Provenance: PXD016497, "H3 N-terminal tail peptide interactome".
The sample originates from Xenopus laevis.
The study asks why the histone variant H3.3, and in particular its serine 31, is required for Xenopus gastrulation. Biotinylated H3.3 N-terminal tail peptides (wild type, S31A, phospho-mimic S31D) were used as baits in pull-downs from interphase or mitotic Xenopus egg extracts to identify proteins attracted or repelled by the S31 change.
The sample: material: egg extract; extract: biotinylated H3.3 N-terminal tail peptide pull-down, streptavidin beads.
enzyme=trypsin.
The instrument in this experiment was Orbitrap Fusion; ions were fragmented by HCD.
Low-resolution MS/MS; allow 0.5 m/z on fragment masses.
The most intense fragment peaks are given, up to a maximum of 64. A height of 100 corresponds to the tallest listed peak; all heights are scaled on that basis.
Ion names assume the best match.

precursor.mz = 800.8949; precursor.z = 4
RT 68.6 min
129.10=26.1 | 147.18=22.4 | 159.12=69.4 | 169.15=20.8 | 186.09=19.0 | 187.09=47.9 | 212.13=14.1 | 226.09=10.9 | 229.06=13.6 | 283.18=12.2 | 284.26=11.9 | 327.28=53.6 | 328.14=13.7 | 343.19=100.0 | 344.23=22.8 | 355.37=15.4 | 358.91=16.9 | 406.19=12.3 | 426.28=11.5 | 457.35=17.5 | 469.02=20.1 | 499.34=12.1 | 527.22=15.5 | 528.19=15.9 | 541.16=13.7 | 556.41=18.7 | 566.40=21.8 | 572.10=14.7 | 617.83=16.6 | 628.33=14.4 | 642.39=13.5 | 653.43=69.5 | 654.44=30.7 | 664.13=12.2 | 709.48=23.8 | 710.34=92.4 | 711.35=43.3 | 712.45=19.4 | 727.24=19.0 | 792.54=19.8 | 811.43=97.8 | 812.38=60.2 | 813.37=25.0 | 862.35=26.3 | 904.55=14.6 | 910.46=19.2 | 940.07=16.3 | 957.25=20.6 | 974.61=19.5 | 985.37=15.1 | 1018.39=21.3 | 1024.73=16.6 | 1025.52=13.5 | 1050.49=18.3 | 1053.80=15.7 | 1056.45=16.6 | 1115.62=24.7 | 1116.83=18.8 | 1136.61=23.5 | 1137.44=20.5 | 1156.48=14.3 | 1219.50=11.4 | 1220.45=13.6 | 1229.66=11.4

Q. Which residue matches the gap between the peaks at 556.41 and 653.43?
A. The gap is 97.02, which matches proline (P), residue mass 97.05.

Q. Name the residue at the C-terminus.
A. It is lysine (K).

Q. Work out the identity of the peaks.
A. 147.18 [y1 +K], 343.19 [y3 +PV], 499.34 [y5 +GV], 556.41 [y6 +G], 653.43 [y7 +P], 327.28 [y7^2], 710.34 [y8 +G], 811.43 [y9 +T], 406.19 [y9^2], 910.46 [y10 +V], 187.09 [b2 +SV], 1136.61 [b11], 1018.39 [b20^2], 1053.80 [b21^2 +A], 129.10 [y1-H2O], 229.06 [y2-NH3], 169.15 [b2-H2O], 226.09 [b3-H2O], 527.22 [b6-H2O], 628.33 [b7-H2O], 727.24 [b8-H2O], 159.12 [a2], 1024.73 [y11 or y22-NH3^2], 654.44 [y7 isotope], 711.35 [y8 isotope], 812.38 [y9 isotope], 1137.44 [b11 isotope]

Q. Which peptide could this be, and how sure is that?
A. SVGDGETVEFDVVEGEKGAEAANVTGPGGVPVK
Probability: 99%

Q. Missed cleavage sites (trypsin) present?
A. Total missed: 1 (after K17).

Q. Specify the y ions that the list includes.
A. y1, y3, y5, y6, y7, y8, y9 and y10.